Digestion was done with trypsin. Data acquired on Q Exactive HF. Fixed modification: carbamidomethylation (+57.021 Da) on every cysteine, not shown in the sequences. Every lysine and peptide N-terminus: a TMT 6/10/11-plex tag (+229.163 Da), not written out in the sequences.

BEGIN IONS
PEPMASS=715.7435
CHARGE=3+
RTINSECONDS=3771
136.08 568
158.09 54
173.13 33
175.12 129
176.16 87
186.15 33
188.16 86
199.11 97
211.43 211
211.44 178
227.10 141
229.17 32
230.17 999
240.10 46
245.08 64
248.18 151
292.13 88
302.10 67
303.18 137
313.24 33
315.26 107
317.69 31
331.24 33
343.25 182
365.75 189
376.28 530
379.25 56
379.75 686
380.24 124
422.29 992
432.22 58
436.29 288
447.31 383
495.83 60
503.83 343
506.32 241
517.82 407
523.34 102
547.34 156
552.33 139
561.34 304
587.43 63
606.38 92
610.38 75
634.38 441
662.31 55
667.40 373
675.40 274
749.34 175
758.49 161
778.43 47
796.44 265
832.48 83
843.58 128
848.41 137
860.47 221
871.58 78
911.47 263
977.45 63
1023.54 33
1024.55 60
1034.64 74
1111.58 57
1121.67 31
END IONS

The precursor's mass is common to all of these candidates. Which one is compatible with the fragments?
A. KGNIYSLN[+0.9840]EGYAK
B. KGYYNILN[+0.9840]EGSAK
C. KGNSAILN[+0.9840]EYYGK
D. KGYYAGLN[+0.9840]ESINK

A - KGNIYSLN[+0.9840]EGYAK. Ion matches (b and y): 18 for A, 3 for B, 4 for C and 2 for D.

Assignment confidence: very strong, 99%
Peaks accounted for:
* 136.08 = Y immonium
* 230.17 = whole tag
* 245.08 = int N[+0.9840]E
* 292.13 = int GYA
* 302.10 = int N[+0.9840]EG
* 376.28 = y1
* 379.75 = b3 2+
* 436.29 = b4 2+
* 447.31 = y2
* 517.82 = b5 2+
* 552.33 = b6-H2O 2+
* 561.34 = b6 2+
* 587.43 = b1
* 610.38 = y3
* 667.40 = y4
* 675.40 = b8 2+
* 758.49 = b3
* 778.43 = y5-H2O
* 796.44 = y5
* 843.58 = a4
* 871.58 = b4
* 911.47 = y6
* 1024.55 = y7
* 1034.64 = b5
* 1111.58 = y8
* 1121.67 = b6